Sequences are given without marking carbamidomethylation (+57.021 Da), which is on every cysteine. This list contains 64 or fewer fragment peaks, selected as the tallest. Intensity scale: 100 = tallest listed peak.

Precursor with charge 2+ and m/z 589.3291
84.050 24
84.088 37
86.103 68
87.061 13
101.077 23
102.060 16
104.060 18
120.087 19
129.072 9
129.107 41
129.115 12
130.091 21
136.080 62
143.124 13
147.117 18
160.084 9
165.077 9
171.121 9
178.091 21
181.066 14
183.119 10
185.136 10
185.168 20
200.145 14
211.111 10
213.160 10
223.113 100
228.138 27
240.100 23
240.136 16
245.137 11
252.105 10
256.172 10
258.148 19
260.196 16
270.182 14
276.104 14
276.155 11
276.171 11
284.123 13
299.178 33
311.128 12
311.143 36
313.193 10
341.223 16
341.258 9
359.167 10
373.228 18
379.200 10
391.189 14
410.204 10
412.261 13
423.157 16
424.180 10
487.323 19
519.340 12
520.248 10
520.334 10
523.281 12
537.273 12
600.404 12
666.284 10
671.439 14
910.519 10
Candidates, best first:
* SYQQALNILK (50%)
* SYQQALNLLK (50%)
Precursor neutral mass: 1176.644 Da
Identified fragments for the first candidate: 260.196 y2 +LK | 487.323 y4 +NI | 600.404 y5 +L | 671.439 y6 +A | 910.519 y8-NH3

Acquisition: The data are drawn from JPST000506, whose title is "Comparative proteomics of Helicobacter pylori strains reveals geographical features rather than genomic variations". Sample conditions: organism: Helicobacter pylori. Digested with trypsin.